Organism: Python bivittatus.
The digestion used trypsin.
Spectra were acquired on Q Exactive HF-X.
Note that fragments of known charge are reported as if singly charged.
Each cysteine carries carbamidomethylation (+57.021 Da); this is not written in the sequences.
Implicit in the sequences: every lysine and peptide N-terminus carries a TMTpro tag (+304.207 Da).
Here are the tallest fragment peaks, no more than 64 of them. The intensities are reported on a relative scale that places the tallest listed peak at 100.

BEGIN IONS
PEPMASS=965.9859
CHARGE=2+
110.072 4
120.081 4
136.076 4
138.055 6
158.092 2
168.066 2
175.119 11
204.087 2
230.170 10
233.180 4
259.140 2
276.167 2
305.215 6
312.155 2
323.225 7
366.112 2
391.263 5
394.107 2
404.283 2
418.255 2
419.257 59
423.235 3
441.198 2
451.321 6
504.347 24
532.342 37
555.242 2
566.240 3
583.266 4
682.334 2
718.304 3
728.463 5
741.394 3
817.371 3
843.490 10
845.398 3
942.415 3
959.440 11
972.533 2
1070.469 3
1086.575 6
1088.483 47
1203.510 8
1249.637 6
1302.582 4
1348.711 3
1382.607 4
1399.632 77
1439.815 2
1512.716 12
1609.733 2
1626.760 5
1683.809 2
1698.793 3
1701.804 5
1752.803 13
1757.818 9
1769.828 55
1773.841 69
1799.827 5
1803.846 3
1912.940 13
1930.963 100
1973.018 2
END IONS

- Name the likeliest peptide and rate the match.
  #1 NIPVDENYVCFTR, confident, 99%

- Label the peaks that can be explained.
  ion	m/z
imm(F)	120.081
imm(Y)	136.076
y1-17	158.092
y1	175.119
y2-17	259.140
y2	276.167
whole tag	305.215
internal PVD	312.155
a1	391.263
b1	419.257
y3	423.235
internal PVDE	441.198
a2	504.347
b2	532.342
internal PVDEN	555.242
y4-17	566.240
y4	583.266
y5	682.334
internal PVDENY	718.304
b4	728.463
b5	843.490
y6	845.398
y7-17	942.415
y7	959.440
b6	972.533
y8-18	1070.469
b7	1086.575
y8	1088.483
y9	1203.510
b8	1249.637
y10	1302.582
b9	1348.711
y11-17	1382.607
y11	1399.632
y12	1512.716
precursor	1930.963

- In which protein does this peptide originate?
  Aldehyde dehydrogenase (ALDH1A3, A0A9F2NAM5), residues 156 to 168.